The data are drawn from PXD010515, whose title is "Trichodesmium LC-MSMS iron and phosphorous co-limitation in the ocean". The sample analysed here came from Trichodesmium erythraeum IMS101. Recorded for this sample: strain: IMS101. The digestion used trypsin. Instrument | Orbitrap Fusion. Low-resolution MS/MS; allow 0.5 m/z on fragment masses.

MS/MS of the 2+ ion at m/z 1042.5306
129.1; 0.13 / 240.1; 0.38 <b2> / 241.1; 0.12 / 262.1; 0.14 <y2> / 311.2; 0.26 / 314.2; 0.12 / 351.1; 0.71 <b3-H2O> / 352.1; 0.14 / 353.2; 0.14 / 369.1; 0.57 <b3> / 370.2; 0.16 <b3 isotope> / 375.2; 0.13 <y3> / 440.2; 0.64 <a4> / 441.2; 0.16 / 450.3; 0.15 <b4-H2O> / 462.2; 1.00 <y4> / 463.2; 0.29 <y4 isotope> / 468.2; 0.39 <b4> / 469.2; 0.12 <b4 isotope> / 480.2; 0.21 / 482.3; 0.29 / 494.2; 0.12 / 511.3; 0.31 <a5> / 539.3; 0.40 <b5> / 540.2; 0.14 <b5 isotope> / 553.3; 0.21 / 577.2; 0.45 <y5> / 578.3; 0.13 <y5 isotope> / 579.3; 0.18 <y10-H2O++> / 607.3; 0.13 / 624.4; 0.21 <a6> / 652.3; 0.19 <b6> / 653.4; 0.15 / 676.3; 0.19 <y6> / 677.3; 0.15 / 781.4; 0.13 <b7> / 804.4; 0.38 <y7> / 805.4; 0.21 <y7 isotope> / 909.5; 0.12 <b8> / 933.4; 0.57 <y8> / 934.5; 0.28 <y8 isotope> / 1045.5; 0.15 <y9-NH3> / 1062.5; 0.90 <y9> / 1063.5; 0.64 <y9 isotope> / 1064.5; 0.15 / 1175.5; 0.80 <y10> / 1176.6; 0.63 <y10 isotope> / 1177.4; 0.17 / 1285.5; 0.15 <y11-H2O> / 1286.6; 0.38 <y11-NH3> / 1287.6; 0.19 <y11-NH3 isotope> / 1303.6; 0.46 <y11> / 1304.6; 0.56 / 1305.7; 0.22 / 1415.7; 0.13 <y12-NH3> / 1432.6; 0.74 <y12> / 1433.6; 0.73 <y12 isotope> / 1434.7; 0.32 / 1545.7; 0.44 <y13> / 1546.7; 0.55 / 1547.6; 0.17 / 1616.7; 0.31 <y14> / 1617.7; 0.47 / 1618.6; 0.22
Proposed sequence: (pyro)-QKEVALEQLEEQVDSLSR
Reliability: 99%
Modified residues: cyclisation to pyroglutamate on the N-terminus | Elemental formula: C88H146N24O34 | Calculated monoisotopic mass: 2083.0433 Da | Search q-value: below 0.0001 | Measured neutral mass: 2083.047 Da